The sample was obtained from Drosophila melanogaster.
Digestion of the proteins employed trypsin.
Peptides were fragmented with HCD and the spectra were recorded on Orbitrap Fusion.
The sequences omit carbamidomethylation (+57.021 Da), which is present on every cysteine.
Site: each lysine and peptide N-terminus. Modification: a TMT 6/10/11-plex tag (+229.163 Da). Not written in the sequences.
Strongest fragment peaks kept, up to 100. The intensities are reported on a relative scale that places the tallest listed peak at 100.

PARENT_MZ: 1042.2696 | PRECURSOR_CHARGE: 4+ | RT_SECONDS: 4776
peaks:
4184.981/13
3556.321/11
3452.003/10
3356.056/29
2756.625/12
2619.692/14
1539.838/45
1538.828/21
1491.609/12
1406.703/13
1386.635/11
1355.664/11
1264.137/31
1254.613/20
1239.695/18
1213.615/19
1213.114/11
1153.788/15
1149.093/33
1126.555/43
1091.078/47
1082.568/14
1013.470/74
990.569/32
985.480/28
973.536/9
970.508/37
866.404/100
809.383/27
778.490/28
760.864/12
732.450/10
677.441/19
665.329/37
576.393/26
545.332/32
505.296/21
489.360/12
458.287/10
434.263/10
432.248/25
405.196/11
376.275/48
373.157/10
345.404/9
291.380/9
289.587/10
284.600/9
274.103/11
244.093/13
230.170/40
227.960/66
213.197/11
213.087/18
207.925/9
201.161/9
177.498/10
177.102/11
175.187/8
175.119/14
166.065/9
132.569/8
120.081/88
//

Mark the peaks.
y1 +K at 376.275 | y2 +I at 489.360 | y3 +S at 576.393 | y4 +T at 677.441 | y5 +T at 778.490 | y7 +PD at 990.569 | y15++ at 970.508 | y17++ +QI at 1091.078 | y19++ +ED at 1213.114 | b2 +GF at 434.263 | b3 +A at 505.296 | b4 +C at 665.329 | b6 +GS at 809.383 | b7 +G at 866.404 | b8 +F at 1013.470 | b9 +L at 1126.555 | b10 +Q at 1254.613 | b11 +T at 1355.664 | y7-NH3 at 973.536 | y17-NH3++ at 1082.568 | a8 at 985.480 | internal PD at 213.087 | internal DQ at 244.093 | internal TDG at 274.103 | immonium F at 120.081 | cleaved tag at 230.170 | y19++ iso1 at 1213.615

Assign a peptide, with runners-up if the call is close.
GFACGSGFLQTDGLTEDQISANRPFYNPDTTSIK, very high

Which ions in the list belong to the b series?
b2, b3, b4, b6, b7, b8, b9, b10 and b11.

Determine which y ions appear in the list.
y1, y2, y3, y4, y5, y7, y15, y17 and y19.